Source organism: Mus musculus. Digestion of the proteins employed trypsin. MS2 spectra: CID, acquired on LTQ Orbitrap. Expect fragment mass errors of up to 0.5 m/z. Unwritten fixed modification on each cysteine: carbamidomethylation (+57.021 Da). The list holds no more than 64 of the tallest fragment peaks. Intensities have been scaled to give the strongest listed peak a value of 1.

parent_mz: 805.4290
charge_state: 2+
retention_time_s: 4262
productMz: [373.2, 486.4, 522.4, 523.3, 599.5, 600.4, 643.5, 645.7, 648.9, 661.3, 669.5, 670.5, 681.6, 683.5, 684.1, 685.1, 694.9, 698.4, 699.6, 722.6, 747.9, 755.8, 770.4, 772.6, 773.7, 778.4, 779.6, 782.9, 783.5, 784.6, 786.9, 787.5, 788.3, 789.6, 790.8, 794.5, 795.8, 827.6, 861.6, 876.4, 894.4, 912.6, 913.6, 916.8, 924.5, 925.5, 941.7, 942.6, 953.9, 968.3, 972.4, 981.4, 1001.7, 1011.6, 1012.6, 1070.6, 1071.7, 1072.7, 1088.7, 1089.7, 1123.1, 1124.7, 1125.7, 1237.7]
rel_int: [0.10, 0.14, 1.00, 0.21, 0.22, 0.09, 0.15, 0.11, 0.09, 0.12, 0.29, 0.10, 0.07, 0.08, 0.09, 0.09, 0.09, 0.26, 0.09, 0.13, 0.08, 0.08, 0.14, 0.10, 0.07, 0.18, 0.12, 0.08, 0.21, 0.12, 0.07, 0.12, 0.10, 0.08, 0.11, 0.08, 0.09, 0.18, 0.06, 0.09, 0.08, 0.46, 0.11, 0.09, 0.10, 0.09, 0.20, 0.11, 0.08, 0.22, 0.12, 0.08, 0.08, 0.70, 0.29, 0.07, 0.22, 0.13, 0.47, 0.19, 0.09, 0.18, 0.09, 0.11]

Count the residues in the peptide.
The peptide is 13 residues long.

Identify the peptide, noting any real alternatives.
{"LMQLIVENFPSYR": "90%"}

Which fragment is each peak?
{"y4": 522.4, "y8": 1011.6, "b9": 1088.7, "y7": 912.6, "y5": 669.5, "y8 iso1": 1012.6, "b9-NH3": 1071.7, "b5": 599.5, "y6": 783.5, "y4 iso1": 523.3, "b8": 941.7, "b9 iso1": 1089.7, "b7": 827.6, "y9": 1124.7, "b4": 486.4, "b9-NH3 iso1": 1072.7, "y6 iso1": 784.6, "y10": 1237.7, "y7 iso1": 913.6, "b8 iso1": 942.6, "y5 iso1": 670.5, "b8-NH3": 924.5, "b3": 373.2, "y9 iso1": 1125.7, "b5 iso1": 600.4, "y11(2+)": 683.5, "y7-H2O": 894.4, "b6-NH3": 681.6, "b9-H2O": 1070.6}

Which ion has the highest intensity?
Peak m/z 522.4 -> y4: the last 4 residues (PSYR), charge 1+.

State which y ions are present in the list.
y4, y5, y6, y7, y8, y9, y10 and y11.

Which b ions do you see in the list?
b3, b4, b5, b7, b8 and b9.

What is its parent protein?
Queuosine 5'-phosphate N-glycosylase/hydrolase (QNG1, G3X8U3), residues 179 to 191.